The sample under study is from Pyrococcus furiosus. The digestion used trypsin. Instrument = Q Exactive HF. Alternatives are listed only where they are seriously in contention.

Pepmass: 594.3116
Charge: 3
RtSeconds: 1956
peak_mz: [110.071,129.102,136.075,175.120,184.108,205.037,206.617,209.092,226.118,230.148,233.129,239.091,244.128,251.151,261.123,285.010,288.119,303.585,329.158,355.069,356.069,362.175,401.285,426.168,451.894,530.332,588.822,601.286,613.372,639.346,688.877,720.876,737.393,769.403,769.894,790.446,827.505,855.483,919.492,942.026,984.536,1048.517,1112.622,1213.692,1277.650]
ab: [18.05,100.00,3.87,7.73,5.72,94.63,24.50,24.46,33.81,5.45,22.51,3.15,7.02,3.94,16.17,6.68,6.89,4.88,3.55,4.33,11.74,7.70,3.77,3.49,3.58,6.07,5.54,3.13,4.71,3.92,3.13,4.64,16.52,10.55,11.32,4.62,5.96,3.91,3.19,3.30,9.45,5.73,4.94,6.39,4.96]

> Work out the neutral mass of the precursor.
A neutral mass of 1779.913 Da follows from (m/z − 1.00728) × 3.

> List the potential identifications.
DKPYTKEELM(ox)EILR
Reliability: 0.99
Other possibilities: -

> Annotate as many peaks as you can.
226.118 b2-H2O+ | 769.403 y12++ | 984.536 y8-CH4SO+ | 175.120 y1+ | 244.128 b2+ | 530.332 y4+ | 1048.517 y8+ | 588.822 y9++ | 613.372 y5-CH4SO+ | 720.876 y11++ | 790.446 y6+ | 639.346 y10++ | 136.075 imm. Y | 401.285 y3+ | 919.492 y7+ | 688.877 y11-CH4SO++

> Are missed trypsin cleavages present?
Cleavage did not occur after K6; the total is 1.